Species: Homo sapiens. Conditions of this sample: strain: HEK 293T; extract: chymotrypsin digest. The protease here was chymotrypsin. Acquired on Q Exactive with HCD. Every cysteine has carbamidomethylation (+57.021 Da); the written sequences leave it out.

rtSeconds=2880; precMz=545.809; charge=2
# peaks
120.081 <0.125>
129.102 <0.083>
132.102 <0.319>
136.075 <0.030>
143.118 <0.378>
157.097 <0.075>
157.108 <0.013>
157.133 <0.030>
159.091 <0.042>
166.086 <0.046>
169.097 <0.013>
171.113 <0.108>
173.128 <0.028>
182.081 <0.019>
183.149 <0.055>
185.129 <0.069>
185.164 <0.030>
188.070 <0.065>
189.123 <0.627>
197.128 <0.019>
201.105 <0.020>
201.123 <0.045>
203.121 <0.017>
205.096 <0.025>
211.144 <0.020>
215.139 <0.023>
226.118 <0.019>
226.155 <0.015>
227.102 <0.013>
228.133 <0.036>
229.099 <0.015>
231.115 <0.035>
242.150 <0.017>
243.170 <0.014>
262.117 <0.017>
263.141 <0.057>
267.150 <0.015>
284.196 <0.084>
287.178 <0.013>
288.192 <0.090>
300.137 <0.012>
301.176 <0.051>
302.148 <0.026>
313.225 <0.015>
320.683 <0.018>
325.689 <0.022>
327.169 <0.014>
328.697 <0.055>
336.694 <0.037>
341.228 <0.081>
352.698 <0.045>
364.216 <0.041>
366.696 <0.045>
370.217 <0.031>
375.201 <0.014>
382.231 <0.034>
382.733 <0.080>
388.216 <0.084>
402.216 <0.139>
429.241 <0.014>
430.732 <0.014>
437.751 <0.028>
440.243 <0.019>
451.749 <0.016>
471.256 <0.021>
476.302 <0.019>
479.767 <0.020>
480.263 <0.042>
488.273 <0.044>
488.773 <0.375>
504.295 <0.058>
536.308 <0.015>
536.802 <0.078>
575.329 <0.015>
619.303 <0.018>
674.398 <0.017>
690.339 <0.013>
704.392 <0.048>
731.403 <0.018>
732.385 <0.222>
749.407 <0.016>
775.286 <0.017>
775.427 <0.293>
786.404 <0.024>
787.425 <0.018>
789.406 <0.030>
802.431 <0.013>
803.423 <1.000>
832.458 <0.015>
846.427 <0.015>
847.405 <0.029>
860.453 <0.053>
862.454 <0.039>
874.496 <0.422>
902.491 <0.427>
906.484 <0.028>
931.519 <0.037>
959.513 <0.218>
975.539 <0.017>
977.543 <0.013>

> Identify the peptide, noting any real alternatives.
ALRYPMAVGL (almost certain)

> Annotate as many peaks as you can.
129.10 = VG-CO internal, 132.10 = y1, 136.08 = imm Y, 157.10 = VG internal, 157.13 = a2, 171.11 = y2-H2O, 185.13 = b2, 189.12 = y2, 201.11 = PM-CO internal, 228.13 = AVG internal, 229.10 = PM internal, 288.19 = y3, 300.14 = PMA internal, 301.18 = b5++, 341.23 = b3, 366.70 = b6++, 402.22 = b7++, 451.75 = b8++, 471.26 = b9-H2O++, 480.26 = b9++, 504.30 = b4, 536.80 = prec-H2O++, 704.39 = a6, 732.39 = b6, 775.43 = a7, 786.40 = b7-NH3, 803.42 = b7, 874.50 = a8, 902.49 = b8, 906.48 = y8, 931.52 = a9, 959.51 = b9

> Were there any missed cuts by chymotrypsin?
The sequence shows 1: after L2.

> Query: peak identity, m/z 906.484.
The peak at m/z 906.484 is y8: the last 8 residues (RYPMAVGL), charge 1+.